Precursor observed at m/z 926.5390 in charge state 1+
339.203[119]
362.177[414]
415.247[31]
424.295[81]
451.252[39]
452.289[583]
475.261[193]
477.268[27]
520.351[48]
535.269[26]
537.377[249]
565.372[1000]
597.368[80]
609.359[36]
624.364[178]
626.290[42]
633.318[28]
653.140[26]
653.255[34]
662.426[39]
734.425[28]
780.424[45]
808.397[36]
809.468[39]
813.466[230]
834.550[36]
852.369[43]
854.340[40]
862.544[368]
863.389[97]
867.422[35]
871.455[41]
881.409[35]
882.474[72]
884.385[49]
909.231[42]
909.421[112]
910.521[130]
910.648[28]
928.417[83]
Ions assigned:
m/z 339.20: b4
m/z 362.18: y3
m/z 424.30: a5
m/z 452.29: b5
m/z 475.26: y4
m/z 537.38: a6
m/z 565.37: b6
m/z 662.43: b7
m/z 809.47: b8
m/z 813.47: y8
m/z 862.54: parent-64
Candidate: LPAGILPM[Oxidation]V
How sure: confident
Monoisotopic mass: 925.5307 Da
Order taken from the database: P2-G4

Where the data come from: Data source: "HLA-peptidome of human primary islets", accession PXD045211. Species: Homo sapiens. Sample conditions: material: pancreatic islets; clinical group: non-diabetic donor; treatment: none (untreated); extract: HLA class I-bound peptides (W6/32 immunoprecipitation). No enzymatic digestion preceded the measurement of these peptides. Recorded on timsTOF SCP.